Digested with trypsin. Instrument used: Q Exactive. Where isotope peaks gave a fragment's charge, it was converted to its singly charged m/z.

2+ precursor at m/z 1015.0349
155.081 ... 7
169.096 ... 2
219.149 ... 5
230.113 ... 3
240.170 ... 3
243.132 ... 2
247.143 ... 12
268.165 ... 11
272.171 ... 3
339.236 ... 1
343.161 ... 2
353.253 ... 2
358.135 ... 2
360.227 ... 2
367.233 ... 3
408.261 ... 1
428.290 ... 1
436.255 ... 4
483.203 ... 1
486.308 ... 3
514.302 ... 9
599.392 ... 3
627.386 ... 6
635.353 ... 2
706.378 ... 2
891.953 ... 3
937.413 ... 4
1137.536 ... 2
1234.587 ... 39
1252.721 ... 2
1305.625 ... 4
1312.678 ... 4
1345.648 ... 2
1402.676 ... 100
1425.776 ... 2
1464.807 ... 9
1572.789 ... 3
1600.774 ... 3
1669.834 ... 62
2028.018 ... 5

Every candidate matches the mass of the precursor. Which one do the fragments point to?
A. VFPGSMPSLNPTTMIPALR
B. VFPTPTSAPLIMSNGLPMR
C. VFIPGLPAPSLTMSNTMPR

VFIPGLPAPSLTMSNTMPR, candidate C. Series b and y, matched ions: 2 for A, 2 for B and 12 for C.

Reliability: very high, 99%
Peak identities:
int. PG 155.081
int. PA 169.096
a2 219.149
b2 247.143
int. IPG 268.165
y2 272.171
b3 360.227
int. PGLPA 436.255
a5 486.308
b5 514.302
a6 599.392
b6 627.386
y8 937.413
y10 1137.536
y11 1234.587
y12 1305.625
y13 1402.676
y15 1572.789
y16 1669.834